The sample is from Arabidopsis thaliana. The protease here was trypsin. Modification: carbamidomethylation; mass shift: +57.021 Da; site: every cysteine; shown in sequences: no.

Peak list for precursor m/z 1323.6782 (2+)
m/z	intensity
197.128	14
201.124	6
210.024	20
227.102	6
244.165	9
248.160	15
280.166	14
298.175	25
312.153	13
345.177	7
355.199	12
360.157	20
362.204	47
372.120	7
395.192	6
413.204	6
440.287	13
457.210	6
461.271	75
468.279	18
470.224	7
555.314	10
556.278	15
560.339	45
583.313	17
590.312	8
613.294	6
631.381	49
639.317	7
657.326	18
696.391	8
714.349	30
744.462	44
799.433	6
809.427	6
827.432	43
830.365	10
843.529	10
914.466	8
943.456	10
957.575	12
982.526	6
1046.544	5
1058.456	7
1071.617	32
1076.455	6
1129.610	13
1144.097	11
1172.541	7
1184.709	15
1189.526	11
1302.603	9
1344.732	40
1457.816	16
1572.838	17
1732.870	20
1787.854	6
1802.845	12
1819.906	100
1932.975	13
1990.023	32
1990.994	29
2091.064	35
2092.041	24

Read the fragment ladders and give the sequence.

The precursor ion (m/z 1323.6782, charge 2+) has a neutral mass of 2645.342 Da.

y ladder (C-terminus first), start = water + proton (19.018):
y2 248.160: +229.142 = a mass that would fit K + T
y3 362.204: +114.044 = N
y4 461.271: +99.067 = V
y5 560.339: +99.068 = V
y6 631.381: +71.042 = A
y7 744.462: +113.081 = L/I
y8 843.529: +99.067 = V
y9 957.575: +114.046 = N
y10 1071.617: +114.042 = N
y11 1184.709: +113.092 = L/I
y12 1344.732: +160.023 = C(+57.02)
y13 1457.816: +113.084 = L/I
y14 1572.838: +115.022 = D
y15 1732.870: +160.032 = C(+57.02)
y16 1819.906: +87.036 = S
y17 1932.975: +113.069 = L/I
y19 2091.064: +158.089 = a mass that would fit A + S, or G + T
Beyond the last y ion, up to the whole peptide (MH+): 555.29 = unidentified residues

Reading the b ions from the N-terminus, with a proton (1.007) as the start:
b 360.157: +359.150 = unidentified residues
b 457.210: +97.053 = P
b 556.278: +99.068 = V
b 657.326: +101.048 = T
b 714.349: +57.023 = G
b 827.432: +113.083 = L/I
b 914.466: +87.034 = S
b 1189.526: +275.060 = a mass that would fit C(+57.02) + D
b 1302.603: +113.077 = L/I

That gives [359.150 Da]PVTGLSCDLCLNNVLAVVN[229.142 Da]; these steps do not settle the rest. I and L are not distinguished.

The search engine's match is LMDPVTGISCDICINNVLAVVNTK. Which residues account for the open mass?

359.150 = LMD (calculated 359.151)
229.142 = TK (calculated 229.143)
Calculated mass 2645.323 Da; observed 2645.342 Da.

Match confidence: highly likely, 90%
Fragment matches:
ion	m/z
int PV	197.128
int VT	201.124
y2	248.160
int PVT-H2O	280.166
int PVT	298.175
int DPV	312.153
y3-NH3	345.177
int PVTG	355.199
b3	360.157
y3	362.204
int DPVT	413.204
b4	457.210
y4	461.271
int PVTGI	468.279
int PVTGIS	555.314
b5	556.278
y5	560.339
y6	631.381
b6-H2O	639.317
b6	657.326
b7	714.349
y7	744.462
a8	799.433
b8-H2O	809.427
b8	827.432
y8	843.529
b9	914.466
y9	957.575
y10	1071.617
y21++	1144.097
y11	1184.709
b11	1189.526
b12	1302.603
y12	1344.732
y13	1457.816
y14	1572.838
y15	1732.870
y16	1819.906
y17	1932.975
y18	1990.023
y19	2091.064